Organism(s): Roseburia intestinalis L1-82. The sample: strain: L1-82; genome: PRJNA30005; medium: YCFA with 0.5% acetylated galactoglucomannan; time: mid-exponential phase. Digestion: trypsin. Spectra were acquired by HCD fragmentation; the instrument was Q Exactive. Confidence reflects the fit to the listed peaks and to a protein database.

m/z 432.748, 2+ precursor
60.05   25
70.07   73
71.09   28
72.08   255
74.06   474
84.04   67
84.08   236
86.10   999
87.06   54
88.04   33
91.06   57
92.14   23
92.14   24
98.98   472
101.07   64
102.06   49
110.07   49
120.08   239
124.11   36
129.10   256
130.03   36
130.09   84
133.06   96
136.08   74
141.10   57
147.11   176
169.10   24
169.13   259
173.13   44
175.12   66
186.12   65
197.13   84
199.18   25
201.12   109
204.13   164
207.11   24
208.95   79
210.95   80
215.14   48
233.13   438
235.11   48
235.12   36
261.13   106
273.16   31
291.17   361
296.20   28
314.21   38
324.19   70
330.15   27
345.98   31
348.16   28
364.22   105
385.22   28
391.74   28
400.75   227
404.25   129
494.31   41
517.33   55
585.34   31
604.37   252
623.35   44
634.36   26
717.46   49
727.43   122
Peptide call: M(+15.99)LSLLSGK (50%); M(+15.99)ISLLSGK (50%)
Leucine and isoleucine cannot be told apart here.
Interpreted peaks (first sequence): imm. S 60.05 | imm. K-NH3 84.08 | imm. L/I 86.10 | y1-H2O 129.10 | y1-NH3 130.09 | y1 147.11 | y2-H2O 186.12 | b2-CH4SO 197.13 | y2 204.13 | a2 233.13 | b2 261.13 | y3-H2O 273.16 | y3 291.17 | int LSL-H2O 296.20 | int LSL 314.21 | b3-H2O 330.15 | b3 348.16 | parent-CH4SO++ 400.75 | y4 404.25 | y5 517.33 | y6 604.37 | y7 717.46